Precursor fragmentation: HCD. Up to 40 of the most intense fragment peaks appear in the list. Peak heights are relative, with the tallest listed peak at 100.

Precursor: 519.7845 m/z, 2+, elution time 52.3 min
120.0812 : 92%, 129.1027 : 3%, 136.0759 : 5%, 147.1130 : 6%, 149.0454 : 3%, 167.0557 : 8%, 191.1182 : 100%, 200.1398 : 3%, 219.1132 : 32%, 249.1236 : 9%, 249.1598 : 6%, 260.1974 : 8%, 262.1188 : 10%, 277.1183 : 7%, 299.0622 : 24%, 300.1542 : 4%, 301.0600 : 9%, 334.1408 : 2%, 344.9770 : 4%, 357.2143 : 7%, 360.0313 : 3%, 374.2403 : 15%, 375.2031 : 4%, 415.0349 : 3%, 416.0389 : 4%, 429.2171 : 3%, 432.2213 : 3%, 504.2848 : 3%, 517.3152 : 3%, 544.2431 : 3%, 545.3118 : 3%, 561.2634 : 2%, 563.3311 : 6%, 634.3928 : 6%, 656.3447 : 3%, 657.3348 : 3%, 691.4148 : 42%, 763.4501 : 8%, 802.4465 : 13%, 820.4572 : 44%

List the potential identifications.
AFEGLFNLK (99%)

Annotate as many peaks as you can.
[(147.1130, "y1+"), (260.1974, "y2+"), (374.2403, "y3+"), (634.3928, "y5+"), (691.4148, "y6+"), (820.4572, "y7+"), (219.1132, "b2+"), (129.1027, "y1-H2O+"), (357.2143, "y3-NH3+"), (504.2848, "y4-NH3+"), (802.4465, "y7-H2O+"), (191.1182, "a2+"), (249.1236, "int. FE-CO"), (262.1188, "int. FN"), (277.1183, "int. FE"), (300.1542, "int. EGL"), (334.1408, "int. FEG"), (375.2031, "int. LFN"), (432.2213, "int. GLFN"), (120.0812, "imm(F)")]

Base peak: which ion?
The peak at m/z 191.1182 is a2+: the first 2 residues (AF), charge 1+, minus CO.

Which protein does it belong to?
Leucine-rich repeat-containing protein 4 (LRRC4, Q9HBW1), residues 191 to 199.